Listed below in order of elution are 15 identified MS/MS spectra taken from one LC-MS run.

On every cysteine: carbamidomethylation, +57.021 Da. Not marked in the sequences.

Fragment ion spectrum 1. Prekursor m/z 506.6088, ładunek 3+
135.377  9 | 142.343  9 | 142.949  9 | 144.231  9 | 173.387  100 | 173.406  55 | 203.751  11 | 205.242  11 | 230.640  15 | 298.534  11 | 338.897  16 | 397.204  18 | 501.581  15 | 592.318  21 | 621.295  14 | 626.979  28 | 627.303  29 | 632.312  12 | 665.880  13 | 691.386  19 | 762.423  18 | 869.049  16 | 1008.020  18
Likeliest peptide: KRDDLQAVM[Oxidation]GQLK (confidence 0.90)
Elemental formula: C63H112N20O21S | Theoretical neutral mass: 1516.8032 Da | Mass error: +0.9 ppm | Species: Ferrimicrobium acidiphilum | Order not shown by the fragments: K1-Q6, M9-K13
Marked peaks: y5 (592.318) | y6 (691.386) | y7 (762.423) | b11-NH3^2 (621.295)

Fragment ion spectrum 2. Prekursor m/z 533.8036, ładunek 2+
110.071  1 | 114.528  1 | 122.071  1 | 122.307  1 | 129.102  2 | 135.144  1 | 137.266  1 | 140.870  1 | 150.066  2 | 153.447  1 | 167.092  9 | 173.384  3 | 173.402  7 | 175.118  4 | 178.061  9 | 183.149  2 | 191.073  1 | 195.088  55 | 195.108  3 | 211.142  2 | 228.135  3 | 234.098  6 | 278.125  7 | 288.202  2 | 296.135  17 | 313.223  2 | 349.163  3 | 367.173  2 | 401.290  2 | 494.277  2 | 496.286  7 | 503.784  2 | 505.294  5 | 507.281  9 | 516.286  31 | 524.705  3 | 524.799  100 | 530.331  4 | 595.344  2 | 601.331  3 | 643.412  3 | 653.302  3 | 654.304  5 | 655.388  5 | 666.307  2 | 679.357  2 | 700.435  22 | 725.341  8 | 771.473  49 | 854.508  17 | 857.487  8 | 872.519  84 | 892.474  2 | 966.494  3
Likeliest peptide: GHTAGLELLR (confidence 0.99)
Elemental formula: C46H79N15O14 | Theoretical neutral mass: 1065.5931 Da | Mass error: -0.4 ppm | Species: Ferrimicrobium acidiphilum | Order not shown by the fragments: none
Marked peaks: y1 (175.118) | y2 (288.202) | y3 (401.290) | y4 (530.331) | y5 (643.412) | y6 (700.435) | y7 (771.473) | y8 (872.519) | y9^2 (505.294) | b2 (195.088) | b3 (296.135) | b4 (367.173) | y8-H2O (854.508) | y9-H2O^2 (496.286) | b3-H2O (278.125) | b4-H2O (349.163) | a2 (167.092) | parent-H2O^2 (524.799) | H immonium (110.071)

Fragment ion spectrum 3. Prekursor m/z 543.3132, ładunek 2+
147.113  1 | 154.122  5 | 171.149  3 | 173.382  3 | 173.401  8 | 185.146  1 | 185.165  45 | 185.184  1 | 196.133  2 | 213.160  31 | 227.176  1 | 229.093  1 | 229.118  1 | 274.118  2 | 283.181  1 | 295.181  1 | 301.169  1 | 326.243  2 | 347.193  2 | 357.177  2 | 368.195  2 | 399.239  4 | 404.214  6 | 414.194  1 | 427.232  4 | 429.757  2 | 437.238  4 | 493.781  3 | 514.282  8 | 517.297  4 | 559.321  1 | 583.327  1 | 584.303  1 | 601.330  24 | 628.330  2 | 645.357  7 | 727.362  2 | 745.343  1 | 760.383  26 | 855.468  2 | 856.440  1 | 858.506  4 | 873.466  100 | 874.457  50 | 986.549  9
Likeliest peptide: VILDQLGAEK (confidence 0.99)
Elemental formula: C48H84N12O16 | Theoretical neutral mass: 1084.6128 Da | Mass error: -0.9 ppm | Species: Ferrimicrobium acidiphilum | Order not shown by the fragments: A8-E9
Marked peaks: y1 (147.113) | y3 (347.193) | y4 (404.214) | y5 (517.297) | y6 (645.357) | y7 (760.383) | y8 (873.466) | y8^2 (437.238) | y9 (986.549) | y9^2 (493.781) | b2 (213.160) | b3 (326.243) | y6-NH3 (628.330) | y8-NH3 (856.440) | a2 (185.165) | internal IL (227.176) | internal LD (229.118) | internal LDQ (357.177)

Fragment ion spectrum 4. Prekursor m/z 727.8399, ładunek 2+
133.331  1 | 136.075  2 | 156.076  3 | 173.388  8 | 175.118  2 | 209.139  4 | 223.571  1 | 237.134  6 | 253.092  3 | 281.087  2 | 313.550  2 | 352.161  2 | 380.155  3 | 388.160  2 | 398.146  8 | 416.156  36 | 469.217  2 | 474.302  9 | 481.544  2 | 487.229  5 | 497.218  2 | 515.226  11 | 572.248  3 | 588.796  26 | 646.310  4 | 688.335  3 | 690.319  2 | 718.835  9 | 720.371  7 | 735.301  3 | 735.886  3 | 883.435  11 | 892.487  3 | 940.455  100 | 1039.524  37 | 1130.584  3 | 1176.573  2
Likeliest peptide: YDHVGYMDVISR (confidence 0.99)
Elemental formula: C64H95N17O20S | Theoretical neutral mass: 1453.6660 Da | Mass error: -0.5 ppm | Species: Ferrimicrobium acidiphilum | Order not shown by the fragments: M7-D8, V9-S11
Marked peaks: y1 (175.118) | y4 (474.302) | y6 (720.371) | y7 (883.435) | y8 (940.455) | y9 (1039.524) | y10 (1176.573) | y10^2 (588.796) | y11^2 (646.310) | b3 (416.156) | b4 (515.226) | b5 (572.248) | b6 (735.301) | b3-H2O (398.146) | b4-H2O (497.218) | a3 (388.160) | a4 (487.229) | parent-H2O^2 (718.835) | internal HV-CO (209.139) | internal HV (237.134) | internal DH (253.092) | internal DHV (352.161) | Y immonium (136.075)

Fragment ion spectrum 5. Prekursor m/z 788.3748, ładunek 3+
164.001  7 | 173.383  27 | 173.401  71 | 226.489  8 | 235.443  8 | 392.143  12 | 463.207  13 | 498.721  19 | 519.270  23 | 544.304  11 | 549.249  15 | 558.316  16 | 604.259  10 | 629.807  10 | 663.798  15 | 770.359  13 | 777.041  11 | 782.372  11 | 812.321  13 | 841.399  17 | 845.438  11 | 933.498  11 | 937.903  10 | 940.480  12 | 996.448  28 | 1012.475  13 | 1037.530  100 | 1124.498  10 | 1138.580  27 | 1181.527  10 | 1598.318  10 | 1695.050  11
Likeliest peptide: HHYGMADLATQTPVSDSTIYR (confidence 0.90)
Elemental formula: C102H155N29O34S | Theoretical neutral mass: 2362.1012 Da | Mass error: +0.6 ppm | Species: Ferrimicrobium acidiphilum | Order not shown by the fragments: H1-D7, S15-R21
Marked peaks: y7 (841.399) | y8 (940.480) | y9 (1037.530) | y9^2 (519.270) | y10 (1138.580) | b7 (812.321) | b8^2 (463.207) | b9 (996.448) | b9^2 (498.721) | b10^2 (549.249) | b12^2 (663.798) | parent-H2O^3 (782.372)

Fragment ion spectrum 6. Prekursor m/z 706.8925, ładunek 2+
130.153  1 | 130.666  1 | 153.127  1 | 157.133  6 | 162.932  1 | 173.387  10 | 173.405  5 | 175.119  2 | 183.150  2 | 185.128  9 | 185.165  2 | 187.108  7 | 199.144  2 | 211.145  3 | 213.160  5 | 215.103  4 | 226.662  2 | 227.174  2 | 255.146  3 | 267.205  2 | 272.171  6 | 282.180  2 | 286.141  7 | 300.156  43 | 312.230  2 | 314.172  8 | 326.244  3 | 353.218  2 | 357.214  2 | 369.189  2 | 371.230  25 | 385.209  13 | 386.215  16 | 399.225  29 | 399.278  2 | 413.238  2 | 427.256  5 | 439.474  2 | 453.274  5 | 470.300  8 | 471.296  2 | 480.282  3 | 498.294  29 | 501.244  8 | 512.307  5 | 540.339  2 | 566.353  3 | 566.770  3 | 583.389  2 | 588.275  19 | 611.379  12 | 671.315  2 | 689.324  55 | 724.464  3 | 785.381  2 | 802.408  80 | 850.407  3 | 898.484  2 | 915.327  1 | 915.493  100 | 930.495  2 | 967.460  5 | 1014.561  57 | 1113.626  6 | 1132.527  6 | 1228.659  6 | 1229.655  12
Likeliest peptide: LADVVIITSDNPR (confidence 0.99)
Elemental formula: C61H105N17O21 | Theoretical neutral mass: 1411.7671 Da | Mass error: +2.4 ppm | Species: Ferrimicrobium acidiphilum | Order not shown by the fragments: L1-A2
Marked peaks: y1 (175.119) | y2 (272.171) | y3 (386.215) | y4 (501.244) | y5 (588.275) | y6 (689.324) | y7 (802.408) | y8 (915.493) | y9 (1014.561) | y10 (1113.626) | y11 (1228.659) | b2 (185.128) | b3 (300.156) | b4 (399.225) | b5 (498.294) | b6 (611.379) | b7 (724.464) | y2-NH3 (255.146) | y3-NH3 (369.189) | y6-H2O (671.315) | y7-NH3 (785.381) | b5-H2O (480.282) | a2 (157.133) | a4 (371.230) | a5 (470.300) | internal VI-CO (185.165) | internal DV-CO (187.108) | internal VV (199.144) | internal VI (213.160) | internal DV (215.103) | internal II (227.174) | internal ADV (286.141) | internal VVI (312.230) | internal DVV (314.172) | internal VII (326.244) | internal ADVV (385.209) | internal DVVI (427.256)

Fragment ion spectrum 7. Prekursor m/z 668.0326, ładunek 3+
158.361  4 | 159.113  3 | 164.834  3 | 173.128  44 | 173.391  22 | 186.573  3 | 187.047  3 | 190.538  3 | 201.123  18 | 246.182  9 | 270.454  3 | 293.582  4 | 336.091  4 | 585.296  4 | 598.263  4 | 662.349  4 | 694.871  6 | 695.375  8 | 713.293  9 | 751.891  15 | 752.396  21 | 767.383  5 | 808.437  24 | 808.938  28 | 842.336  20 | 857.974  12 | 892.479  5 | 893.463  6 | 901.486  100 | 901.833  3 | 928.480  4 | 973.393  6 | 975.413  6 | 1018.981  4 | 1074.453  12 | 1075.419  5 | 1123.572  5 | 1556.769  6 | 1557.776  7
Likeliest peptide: TVSVINGATDRVVDTIDVK (confidence 0.90)
Elemental formula: C85H148N24O31 | Theoretical neutral mass: 2001.0742 Da | Mass error: +0.9 ppm | Species: Ferrimicrobium acidiphilum | Order not shown by the fragments: T1-V2, G7-D17
Marked peaks: y2 (246.182) | y13^2 (694.871) | y14^2 (751.891) | y15^2 (808.437) | y16^2 (857.974) | y17^2 (901.486) | b2 (201.123) | b18^2 (928.480) | y17-H2O^2 (892.479) | a2 (173.128) | parent-NH3^3 (662.349) | y13^2+i (695.375) | y14^2+i (752.396) | y15^2+i (808.938)

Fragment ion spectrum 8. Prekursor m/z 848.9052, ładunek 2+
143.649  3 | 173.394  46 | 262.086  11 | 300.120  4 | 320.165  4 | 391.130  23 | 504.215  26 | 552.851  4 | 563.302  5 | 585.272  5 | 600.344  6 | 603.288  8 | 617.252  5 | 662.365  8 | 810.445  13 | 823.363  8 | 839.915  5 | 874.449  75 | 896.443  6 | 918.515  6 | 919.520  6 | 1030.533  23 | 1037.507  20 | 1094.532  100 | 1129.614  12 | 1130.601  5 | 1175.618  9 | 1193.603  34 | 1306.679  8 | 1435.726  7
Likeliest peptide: TCELVGYPDVQM[Oxidation]LR (confidence 0.99)
Elemental formula: C72H117N19O24S2 | Theoretical neutral mass: 1695.7960 Da | Mass error: -0.1 ppm | Species: Ferrimicrobium acidiphilum | Order not shown by the fragments: T1-C2, P8-D9, Q11-R14
Marked peaks: y4 (563.302) | y5 (662.365) | y7 (874.449) | y8 (1037.507) | y9 (1094.532) | y10 (1193.603) | y11 (1306.679) | y12 (1435.726) | b2 (262.086) | b3 (391.130) | b4 (504.215) | b5 (603.288) | b7 (823.363) | y7-CH4SO (810.445) | y9-CH4SO (1030.533) | b5-H2O (585.272) | parent-H2O^2 (839.915)

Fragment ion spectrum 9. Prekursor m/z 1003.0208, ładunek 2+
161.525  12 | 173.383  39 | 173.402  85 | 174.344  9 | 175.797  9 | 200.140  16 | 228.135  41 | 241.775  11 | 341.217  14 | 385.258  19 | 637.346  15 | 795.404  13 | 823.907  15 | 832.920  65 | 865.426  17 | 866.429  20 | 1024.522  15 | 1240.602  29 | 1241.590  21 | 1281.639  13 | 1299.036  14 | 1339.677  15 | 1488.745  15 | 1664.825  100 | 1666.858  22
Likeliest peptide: NIIPDLVTDQTSAHDPLR (confidence 0.90)
Elemental formula: C86H141N25O30 | Theoretical neutral mass: 2004.0276 Da | Mass error: -0.3 ppm | Species: Ferrimicrobium acidiphilum | Order not shown by the fragments: N1-I2, P4-L6, T8-D9, Q10-T11, S12-A13, H14-D15, P16-R18
Marked peaks: y3 (385.258) | y5 (637.346) | y7 (795.404) | y9 (1024.522) | y11 (1240.602) | y12 (1339.677) | y15 (1664.825) | y15^2 (832.920) | b2 (228.135) | b3 (341.217) | y15-H2O^2 (823.907) | b14-NH3 (1488.745) | a2 (200.140)

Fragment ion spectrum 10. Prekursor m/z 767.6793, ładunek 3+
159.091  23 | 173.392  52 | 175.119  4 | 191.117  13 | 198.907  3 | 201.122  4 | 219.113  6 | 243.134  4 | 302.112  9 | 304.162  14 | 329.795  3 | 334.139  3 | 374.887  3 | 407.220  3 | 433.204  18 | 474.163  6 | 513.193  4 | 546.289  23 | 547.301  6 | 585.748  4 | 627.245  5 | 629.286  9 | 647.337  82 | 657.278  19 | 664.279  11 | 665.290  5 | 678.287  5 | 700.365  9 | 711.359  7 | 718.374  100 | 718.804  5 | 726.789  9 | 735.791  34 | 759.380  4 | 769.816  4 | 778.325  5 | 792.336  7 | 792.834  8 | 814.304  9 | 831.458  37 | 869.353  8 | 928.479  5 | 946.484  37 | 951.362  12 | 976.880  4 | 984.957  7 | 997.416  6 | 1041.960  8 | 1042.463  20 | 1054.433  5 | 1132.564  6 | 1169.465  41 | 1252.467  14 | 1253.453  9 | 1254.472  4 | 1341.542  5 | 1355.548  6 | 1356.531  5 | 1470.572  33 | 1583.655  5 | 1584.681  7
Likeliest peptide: AFDWHPDQGDWDLATLEER (confidence 0.99)
Elemental formula: C103H141N27O34 | Theoretical neutral mass: 2300.0134 Da | Mass error: +1.1 ppm | Species: Ferrimicrobium acidiphilum | Order not shown by the fragments: A1-F2, W4-H5, P6-D7
Marked peaks: y1 (175.119) | y2 (304.162) | y3 (433.204) | y4 (546.289) | y5 (647.337) | y6 (718.374) | y7 (831.458) | y8 (946.484) | y9 (1132.564) | y17^2 (1041.960) | b2 (219.113) | b3 (334.139) | b5 (657.278) | b7 (869.353) | b8 (997.416) | b9 (1054.433) | b10 (1169.465) | b11 (1355.548) | b12 (1470.572) | b12^2 (735.791) | b13 (1583.655) | b13^2 (792.336) | y6-H2O (700.365) | y8-H2O (928.479) | b12-H2O^2 (726.789) | a2 (191.117) | a5 (629.286) | internal LE (243.134) | internal DW (302.112) | internal GDWD (474.163) | internal PDQGD (513.193) | W immonium (159.091) | b13^2+i (792.834) | y17^2+i (1042.463)

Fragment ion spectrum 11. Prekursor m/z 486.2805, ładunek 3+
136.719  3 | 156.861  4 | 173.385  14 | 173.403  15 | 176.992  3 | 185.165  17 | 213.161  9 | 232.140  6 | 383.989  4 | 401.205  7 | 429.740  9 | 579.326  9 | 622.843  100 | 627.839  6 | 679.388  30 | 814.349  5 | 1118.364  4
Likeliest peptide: VLSWIIDRLEGR (confidence 0.90)
Elemental formula: C66H109N19O18 | Theoretical neutral mass: 1455.8198 Da | Mass error: -0.1 ppm | Species: Ferrimicrobium acidiphilum | Order not shown by the fragments: W4-I5, I6-E10, G11-R12
Marked peaks: y2 (232.140) | y7^2 (429.740) | y9^2 (579.326) | y10^2 (622.843) | y11^2 (679.388) | b2 (213.161) | a2 (185.165)

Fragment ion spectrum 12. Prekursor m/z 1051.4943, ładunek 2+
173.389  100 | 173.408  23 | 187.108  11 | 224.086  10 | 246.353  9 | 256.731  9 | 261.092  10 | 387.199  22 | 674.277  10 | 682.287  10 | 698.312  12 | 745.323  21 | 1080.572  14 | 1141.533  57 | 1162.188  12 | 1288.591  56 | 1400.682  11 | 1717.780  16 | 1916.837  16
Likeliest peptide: EVGVNESVFPLWAGDDPDR (confidence 0.90)
Elemental formula: C93H136N24O32 | Theoretical neutral mass: 2100.9752 Da | Mass error: -0.6 ppm | Species: Ferrimicrobium acidiphilum | Order not shown by the fragments: E1-V4, N5-V8, P10-W12, G14-D16, P17-R19
Marked peaks: y3 (387.199) | y6 (674.277) | y7 (745.323) | y10 (1141.533) | y11 (1288.591) | y15 (1717.780) | b7-NH3 (698.312) | internal SV (187.108)

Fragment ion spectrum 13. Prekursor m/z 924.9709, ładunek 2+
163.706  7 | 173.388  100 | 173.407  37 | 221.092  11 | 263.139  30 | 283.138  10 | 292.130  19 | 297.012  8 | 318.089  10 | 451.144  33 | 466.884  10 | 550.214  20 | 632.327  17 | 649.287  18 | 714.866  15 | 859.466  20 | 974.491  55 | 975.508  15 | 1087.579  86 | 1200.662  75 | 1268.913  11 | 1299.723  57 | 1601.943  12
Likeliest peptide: DGYDVVILDNLSADALR (confidence 0.90)
Elemental formula: C80H129N21O29 | Theoretical neutral mass: 1847.9265 Da | Mass error: +0.4 ppm | Species: Ferrimicrobium acidiphilum | Order not shown by the fragments: D1-D4, N10-L11, S12-R17
Marked peaks: y6 (632.327) | y8 (859.466) | y9 (974.491) | y10 (1087.579) | y11 (1200.662) | y12 (1299.723) | b4 (451.144) | b5 (550.214) | b6 (649.287) | internal GY (221.092)

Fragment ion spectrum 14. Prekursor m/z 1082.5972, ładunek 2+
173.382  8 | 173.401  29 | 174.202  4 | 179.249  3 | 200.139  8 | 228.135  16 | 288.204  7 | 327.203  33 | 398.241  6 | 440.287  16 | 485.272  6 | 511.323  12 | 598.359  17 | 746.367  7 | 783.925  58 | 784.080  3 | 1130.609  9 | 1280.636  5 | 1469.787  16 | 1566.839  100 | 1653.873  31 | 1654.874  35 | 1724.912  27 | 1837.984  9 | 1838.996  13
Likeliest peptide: NIVIASPPLETALVEVDDIR (confidence 0.90)
Elemental formula: C96H162N24O32 | Theoretical neutral mass: 2163.1787 Da | Mass error: +0.5 ppm | Species: Ferrimicrobium acidiphilum | Order not shown by the fragments: N1-I2, P8-E10, T11-V14, E15-D18, I19-R20
Marked peaks: y2 (288.204) | y6 (746.367) | y10 (1130.609) | y13 (1469.787) | y14 (1566.839) | y14^2 (783.925) | y15 (1653.873) | y16 (1724.912) | y17 (1837.984) | b2 (228.135) | b3 (327.203) | b4 (440.287) | b5 (511.323) | b6 (598.359) | a2 (200.139) | y15+i (1654.874) | y17+i (1838.996)

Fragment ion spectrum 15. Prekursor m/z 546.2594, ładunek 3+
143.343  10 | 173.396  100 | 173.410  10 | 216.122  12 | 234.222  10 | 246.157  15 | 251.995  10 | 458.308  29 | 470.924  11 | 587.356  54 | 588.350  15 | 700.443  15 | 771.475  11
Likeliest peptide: DNQDFMDALEVIAR (confidence 0.90)
Elemental formula: C69H109N19O25S | Theoretical neutral mass: 1635.7563 Da | Mass error: +0.1 ppm | Species: Ferrimicrobium acidiphilum | Order not shown by the fragments: D1-D7, V11-I12, A13-R14
Marked peaks: y2 (246.157) | y4 (458.308) | y5 (587.356) | y6 (700.443) | y7 (771.475)

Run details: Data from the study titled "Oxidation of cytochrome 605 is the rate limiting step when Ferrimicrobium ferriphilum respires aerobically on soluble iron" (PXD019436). The sample material stems from Ferrimicrobium acidiphilum DSM 19497. Conditions of this sample: run type: fraction series; strain: DSM 19497; material: cells; fraction: basic reverse phase fraction 09. Proteins were proteolysed with trypsin. The spectra come from Orbitrap Fusion, and fragmentation was by HCD.